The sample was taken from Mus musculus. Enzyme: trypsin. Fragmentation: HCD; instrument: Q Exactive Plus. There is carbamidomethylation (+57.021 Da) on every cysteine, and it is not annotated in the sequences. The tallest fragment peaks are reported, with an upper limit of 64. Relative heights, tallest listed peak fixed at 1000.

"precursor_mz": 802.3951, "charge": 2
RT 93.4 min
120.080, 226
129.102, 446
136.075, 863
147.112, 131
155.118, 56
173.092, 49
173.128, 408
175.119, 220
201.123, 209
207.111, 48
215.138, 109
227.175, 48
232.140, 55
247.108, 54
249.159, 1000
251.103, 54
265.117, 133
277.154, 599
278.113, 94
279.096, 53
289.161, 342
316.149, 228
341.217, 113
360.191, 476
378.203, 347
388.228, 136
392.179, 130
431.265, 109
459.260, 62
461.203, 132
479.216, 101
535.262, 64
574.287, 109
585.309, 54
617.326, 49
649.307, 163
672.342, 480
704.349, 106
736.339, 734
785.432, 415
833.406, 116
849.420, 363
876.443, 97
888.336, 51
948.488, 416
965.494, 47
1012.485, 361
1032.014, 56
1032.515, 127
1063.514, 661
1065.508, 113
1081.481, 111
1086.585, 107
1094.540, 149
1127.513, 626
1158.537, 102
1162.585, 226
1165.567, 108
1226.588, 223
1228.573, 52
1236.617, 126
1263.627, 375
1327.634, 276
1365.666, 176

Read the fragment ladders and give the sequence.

The uncharged mass of the precursor at m/z 802.3951 (2+) is 1602.776 Da.

From a start of water plus a proton (19.018), the y ions read from the C-terminal end:
y1 175.119: +156.101 = R
y2 232.140: +57.021 = G
y3 289.161: +57.021 = G
y4 388.228: +99.067 = V
y5 535.262: +147.034 = M(+15.99)
y6 649.307: +114.045 = N
y7 736.339: +87.032 = S
y8 849.420: +113.081 = L/I
y9 1012.485: +163.065 = Y
y10 1127.513: +115.028 = D
y11 1226.588: +99.075 = V
y12 1327.634: +101.046 = T
Remainder from the last y ion to MH+: 276.15 = perhaps L/I + Y (order unknown)

b ions read from the N-terminal end; the starting point is a proton (1.007):
b2 277.154: +276.147 = perhaps L/I + Y (order unknown)
b3 378.203: +101.049 = T

Reading, N- to C-terminus: (276.147 Da)TVDYLSNM(+15.99)VGGR (unresolved stretches are given as masses). Mass does not tell L from I, so L stands for either.

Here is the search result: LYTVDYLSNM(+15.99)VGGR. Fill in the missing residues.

The gap of 276.147 is LY, calculated 276.147.
Calculated mass 1602.771 Da; observed 1602.776 Da.

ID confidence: 99%
Ions assigned: imm Y (136.075); int TV-CO (173.128); y1 (175.119); int TV (201.123); y2 (232.140); int YT-H2O (247.108); a2 (249.159); int DY-CO (251.103); int YT (265.117); b2 (277.154); int DY (279.096); y3 (289.161); int TVD (316.149); b3-H2O (360.191); b3 (378.203); y4 (388.228); int DYL (392.179); b4-H2O (459.260); y5 (535.262); b5-H2O (574.287); y6-CH4SO (585.309); y6 (649.307); y7-CH4SO (672.342); y7 (736.339); y8 (849.420); y9-CH4SO (948.488); y9 (1012.485); y10-CH4SO (1063.514); y10 (1127.513); y11-CH4SO (1162.585); y11 (1226.588); y12-CH4SO (1263.627); y12 (1327.634); b13-CH4SO (1365.666)